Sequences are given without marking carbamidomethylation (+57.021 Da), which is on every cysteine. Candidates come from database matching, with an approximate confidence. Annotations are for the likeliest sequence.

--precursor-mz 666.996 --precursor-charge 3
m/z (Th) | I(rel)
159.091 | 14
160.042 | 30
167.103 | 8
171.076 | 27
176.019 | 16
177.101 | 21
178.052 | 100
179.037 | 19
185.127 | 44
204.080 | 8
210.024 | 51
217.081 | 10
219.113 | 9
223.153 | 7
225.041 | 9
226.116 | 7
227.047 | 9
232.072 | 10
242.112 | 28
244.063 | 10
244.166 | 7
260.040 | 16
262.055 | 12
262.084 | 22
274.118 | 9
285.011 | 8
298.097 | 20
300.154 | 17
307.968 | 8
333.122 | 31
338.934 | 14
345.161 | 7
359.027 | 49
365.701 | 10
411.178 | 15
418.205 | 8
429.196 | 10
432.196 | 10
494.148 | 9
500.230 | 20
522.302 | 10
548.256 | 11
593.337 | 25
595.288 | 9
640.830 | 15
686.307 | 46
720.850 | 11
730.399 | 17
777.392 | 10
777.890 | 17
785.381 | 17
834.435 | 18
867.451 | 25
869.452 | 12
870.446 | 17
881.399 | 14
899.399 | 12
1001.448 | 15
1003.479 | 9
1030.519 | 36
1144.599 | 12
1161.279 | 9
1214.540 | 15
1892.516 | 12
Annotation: y(1) (185.127), y(4) (522.302), y(5) (593.337), y(6) (730.399), y(6)^2+ (365.701), y(7) (867.451), y(8) (1030.519), y(10)^2+ (640.830), y(11)^2+ (720.850), y(12)^2+ (777.392), y(14)^2+ (869.452), b(2) (262.084), b(3) (333.122), internal LCH (411.178), y(12)^2+ M+1 (777.890)
Ranked matches:
#1 TCAILCHIYHHALHSR(+10) (prob. 99%)
Mods: a heavy SILAC label on R16
Formula: C80[13C]6H133N25[15N]4O22S2
Calculated mass: 1997.9704 Da
Share of listed intensity explained: 27%
Cleavages seen: 11 of 15

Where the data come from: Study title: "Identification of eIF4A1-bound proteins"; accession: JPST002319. The analysed material came from Homo sapiens. Sample details: strain: HEK293; material: cells; extract: streptavidin pulldown; silac mix: light naive cells vs heavy SBP-tagged eIF4A1-expressing cells. Enzyme: trypsin. The measurements were made on Q Exactive.